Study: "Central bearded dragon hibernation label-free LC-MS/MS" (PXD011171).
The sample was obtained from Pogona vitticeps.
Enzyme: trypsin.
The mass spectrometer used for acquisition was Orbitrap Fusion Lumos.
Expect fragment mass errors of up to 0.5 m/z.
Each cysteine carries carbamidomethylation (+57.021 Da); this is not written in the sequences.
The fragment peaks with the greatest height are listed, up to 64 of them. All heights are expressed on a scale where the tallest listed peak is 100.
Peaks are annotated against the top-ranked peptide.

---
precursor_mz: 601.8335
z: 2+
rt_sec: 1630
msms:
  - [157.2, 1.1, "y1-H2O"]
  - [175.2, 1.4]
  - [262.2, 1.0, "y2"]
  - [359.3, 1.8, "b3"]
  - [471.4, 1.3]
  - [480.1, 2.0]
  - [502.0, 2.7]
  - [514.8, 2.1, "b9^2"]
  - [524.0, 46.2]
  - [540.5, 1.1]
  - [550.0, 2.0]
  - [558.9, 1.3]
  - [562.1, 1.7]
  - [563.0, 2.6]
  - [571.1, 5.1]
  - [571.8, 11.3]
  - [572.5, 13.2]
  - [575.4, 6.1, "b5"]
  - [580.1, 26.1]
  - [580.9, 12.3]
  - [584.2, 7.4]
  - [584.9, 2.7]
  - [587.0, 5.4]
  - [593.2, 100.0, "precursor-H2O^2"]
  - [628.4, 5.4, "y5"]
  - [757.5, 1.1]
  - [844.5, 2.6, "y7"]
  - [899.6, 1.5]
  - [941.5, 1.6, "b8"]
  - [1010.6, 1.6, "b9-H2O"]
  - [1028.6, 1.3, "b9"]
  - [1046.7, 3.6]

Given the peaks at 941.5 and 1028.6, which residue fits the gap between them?
The residue matching the gap of 87.1 is serine (S), residue mass 87.0.

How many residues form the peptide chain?
10 residues.

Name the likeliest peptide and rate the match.
TTRSEPIRSR [0.99]

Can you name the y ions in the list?
y2, y5 and y7.

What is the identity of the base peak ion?
The peak at m/z 593.2 comes from precursor-H2O^2, that is, the whole peptide after loss of water.